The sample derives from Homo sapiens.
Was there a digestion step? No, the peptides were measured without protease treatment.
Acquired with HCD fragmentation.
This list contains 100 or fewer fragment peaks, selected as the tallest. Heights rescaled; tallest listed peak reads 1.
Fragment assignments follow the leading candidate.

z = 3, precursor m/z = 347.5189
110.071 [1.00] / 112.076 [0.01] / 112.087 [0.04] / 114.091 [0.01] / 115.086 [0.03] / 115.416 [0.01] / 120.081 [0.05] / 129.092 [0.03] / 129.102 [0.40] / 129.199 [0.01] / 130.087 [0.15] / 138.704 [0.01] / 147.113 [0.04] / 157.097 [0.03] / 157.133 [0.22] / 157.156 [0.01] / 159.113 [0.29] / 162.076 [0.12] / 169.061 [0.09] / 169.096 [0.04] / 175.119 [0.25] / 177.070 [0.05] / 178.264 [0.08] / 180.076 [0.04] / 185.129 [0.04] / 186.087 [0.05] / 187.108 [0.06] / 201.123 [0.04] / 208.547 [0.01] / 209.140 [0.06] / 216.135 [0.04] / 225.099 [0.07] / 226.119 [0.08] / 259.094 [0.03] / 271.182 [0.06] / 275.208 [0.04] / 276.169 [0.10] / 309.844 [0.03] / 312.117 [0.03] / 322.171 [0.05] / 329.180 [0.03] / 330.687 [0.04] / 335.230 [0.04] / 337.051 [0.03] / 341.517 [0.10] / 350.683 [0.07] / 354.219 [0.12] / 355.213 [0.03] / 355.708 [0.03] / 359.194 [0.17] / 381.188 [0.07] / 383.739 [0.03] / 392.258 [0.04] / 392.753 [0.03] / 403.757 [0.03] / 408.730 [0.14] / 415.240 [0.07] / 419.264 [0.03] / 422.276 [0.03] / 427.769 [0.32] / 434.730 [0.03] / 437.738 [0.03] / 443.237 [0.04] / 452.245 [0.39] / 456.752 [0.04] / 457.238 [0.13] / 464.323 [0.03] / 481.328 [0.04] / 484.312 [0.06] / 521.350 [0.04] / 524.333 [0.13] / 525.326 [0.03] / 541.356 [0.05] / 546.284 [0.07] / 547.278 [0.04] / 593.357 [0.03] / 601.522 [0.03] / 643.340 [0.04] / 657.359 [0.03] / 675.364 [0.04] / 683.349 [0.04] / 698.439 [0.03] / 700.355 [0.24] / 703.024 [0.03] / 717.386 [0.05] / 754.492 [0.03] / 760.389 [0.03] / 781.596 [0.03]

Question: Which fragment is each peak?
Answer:
mz,ion
175.119,y1 +R
276.169,y2 +T
330.687,y5++ +PMR
717.386,y6 +G
359.194,y6++
408.730,y7++ +V
452.245,y8++ +S
225.099,b2 +HS
381.188,b4 +VG
415.240,y3-NH3
546.284,y4-NH3
643.340,y5-NH3
322.171,y5-NH3++
700.355,y6-NH3
350.683,y6-NH3++
443.237,y8-H2O++
341.517,prec-H2O+++
129.102,VG-CO internal
157.097,VG internal
159.113,SV-CO internal
169.096,SV-H2O internal
187.108,SV internal
110.071,immonium H
112.087,immonium R-NH3

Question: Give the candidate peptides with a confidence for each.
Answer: HSVGPMRTR
Estimated probability: 0.99

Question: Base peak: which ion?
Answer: The ion at m/z 110.071 is immonium H, corresponding to the immonium ion of histidine.

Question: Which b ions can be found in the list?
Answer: b2 and b4.

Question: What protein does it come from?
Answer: E3 ubiquitin-protein ligase RFWD3 (RFWD3, Q6PCD5), residues 144 to 152.